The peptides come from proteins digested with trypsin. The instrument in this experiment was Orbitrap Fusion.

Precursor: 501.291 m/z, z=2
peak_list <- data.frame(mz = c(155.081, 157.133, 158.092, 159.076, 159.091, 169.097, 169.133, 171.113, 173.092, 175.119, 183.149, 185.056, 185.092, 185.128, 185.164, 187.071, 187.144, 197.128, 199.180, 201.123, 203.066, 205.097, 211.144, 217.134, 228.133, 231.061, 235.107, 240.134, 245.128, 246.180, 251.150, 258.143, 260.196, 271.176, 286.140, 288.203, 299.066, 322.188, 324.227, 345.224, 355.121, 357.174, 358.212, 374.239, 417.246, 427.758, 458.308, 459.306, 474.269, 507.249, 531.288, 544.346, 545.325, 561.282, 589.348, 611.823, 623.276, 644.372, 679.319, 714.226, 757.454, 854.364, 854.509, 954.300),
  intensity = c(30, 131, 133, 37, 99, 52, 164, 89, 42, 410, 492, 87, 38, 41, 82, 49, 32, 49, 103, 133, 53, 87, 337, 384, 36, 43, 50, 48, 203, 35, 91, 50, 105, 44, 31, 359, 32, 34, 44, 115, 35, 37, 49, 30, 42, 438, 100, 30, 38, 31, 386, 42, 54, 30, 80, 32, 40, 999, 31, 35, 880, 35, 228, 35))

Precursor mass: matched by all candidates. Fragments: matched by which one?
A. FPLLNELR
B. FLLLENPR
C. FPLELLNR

Answer: A

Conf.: 99%
Peak annotations: y1 (175.119); y2 (288.203); y3 (417.246); y4 (531.288); y5 (644.372); y6 (757.454); y7 (854.509); y7 2+ (427.758); b2 (245.128); b3 (358.212); y1-NH3 (158.092); y2-NH3 (271.176); a2 (217.134); int(PL-CO) (183.149); int(PL) (211.144); int(LN) (228.133); int(PLL) (324.227); int(LNE) (357.174)